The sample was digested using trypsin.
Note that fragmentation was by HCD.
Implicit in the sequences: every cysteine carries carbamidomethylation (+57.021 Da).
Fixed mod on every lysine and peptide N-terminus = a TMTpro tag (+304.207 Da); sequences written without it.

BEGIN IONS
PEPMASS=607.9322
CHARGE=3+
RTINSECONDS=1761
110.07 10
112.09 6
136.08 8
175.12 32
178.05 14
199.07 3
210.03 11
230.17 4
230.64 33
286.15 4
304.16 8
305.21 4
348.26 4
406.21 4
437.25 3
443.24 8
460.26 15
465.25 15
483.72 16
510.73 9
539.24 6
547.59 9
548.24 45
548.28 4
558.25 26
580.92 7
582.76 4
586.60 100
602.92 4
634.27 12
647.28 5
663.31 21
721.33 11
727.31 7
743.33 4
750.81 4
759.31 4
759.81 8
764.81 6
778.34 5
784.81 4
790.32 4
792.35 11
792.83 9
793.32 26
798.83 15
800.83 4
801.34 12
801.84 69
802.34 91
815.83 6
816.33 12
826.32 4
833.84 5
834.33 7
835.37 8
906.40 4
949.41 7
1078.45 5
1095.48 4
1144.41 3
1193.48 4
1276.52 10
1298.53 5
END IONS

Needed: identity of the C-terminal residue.
Residue: arginine (R).

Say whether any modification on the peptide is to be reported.
Yes, the peptide has oxidation on M2.

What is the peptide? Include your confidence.
CM[Oxidation]DENNYDRER
Chance of being right: 99%
Could also be: none

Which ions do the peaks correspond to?
586.60 (precursor-CH4SO^3), 548.24 (y8^2), 230.64 (y3^2), 175.12 (y1), 663.31 (b3-CH4SO), 483.72 (y7^2), 465.25 (b1), 460.26 (y3), 721.33 (y5-NH3), 792.35 (b4-CH4SO), 835.37 (y6-NH3), 759.81 (b9^2), 136.08 (imm. Y), 443.24 (y3-NH3), 304.16 (y2), 727.31 (b3), 949.41 (y7-NH3), 112.09 (imm. R-NH3), 539.24 (y8-H2O^2), 1298.53 (b8-CH4SO), 1078.45 (y8-NH3), 906.40 (b5-CH4SO), 286.15 (y2-H2O), 548.28 (b2-CH4SO), 750.81 (b9-H2O^2), 1193.48 (y9-NH3), 305.21 (intact tag), 1095.48 (y8), 437.25 (a1)

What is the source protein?
Coiled-coil-helix-coiled-coil-helix domain-containing protein 7 (Chchd7, Q8K2Q5, Mus musculus), residues 26 to 36.

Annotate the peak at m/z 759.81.
m/z: 759.81 | Ion: b9^2 | Description: the first 9 residues (CMDENNYDR), charge 2+

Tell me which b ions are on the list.
b1, b3 and b9.

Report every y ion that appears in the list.
y1, y2, y3, y7 and y8.